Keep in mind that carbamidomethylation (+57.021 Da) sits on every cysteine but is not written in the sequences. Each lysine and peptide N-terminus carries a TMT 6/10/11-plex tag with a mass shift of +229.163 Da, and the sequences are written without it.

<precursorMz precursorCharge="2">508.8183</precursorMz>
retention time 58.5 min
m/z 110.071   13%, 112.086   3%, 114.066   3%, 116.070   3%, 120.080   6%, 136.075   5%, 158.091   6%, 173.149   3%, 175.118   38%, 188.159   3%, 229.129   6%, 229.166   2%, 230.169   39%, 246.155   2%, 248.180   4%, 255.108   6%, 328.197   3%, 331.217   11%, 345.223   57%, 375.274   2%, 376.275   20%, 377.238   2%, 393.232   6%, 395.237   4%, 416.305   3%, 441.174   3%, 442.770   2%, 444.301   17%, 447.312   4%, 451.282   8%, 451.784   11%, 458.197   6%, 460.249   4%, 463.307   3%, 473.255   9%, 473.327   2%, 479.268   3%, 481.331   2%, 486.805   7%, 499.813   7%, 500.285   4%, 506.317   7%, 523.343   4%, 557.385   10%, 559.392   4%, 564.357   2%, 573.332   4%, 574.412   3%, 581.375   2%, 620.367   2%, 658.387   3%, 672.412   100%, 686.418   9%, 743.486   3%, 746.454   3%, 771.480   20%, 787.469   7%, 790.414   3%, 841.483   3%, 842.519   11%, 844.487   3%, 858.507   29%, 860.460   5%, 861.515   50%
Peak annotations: 175.118 -> y1, 246.155 -> y2, 345.223 -> y3, 460.249 -> y4, 573.332 -> y5, 686.418 -> y6, 331.217 -> b1, 444.301 -> b2, 557.385 -> b3, 672.412 -> b4, 771.480 -> b5, 842.519 -> b6, 158.091 -> y1-17, 229.129 -> y2-17, 328.197 -> y3-17, 416.305 -> a2, 743.486 -> a5, 499.813 -> prec-18(2+), 112.086 -> imm R-17, 230.169 -> cleaved tag
Top hit: TLIDVAR
Confidence: secure
Mods: only the fixed ones | Chemical formula: C42[13C]4H82N11[15N]O13 | Calculated mass: 1015.6229 Da | Cleavages seen: 6 of 6 | Measured neutral mass: 1015.622 Da | Specificity: one end was not made by the enzyme

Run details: This sample is of Felis catus origin. Recorded for this sample: material: kidney cortex. Proteolysis was carried out with trypsin. Recorded on Orbitrap Fusion Lumos.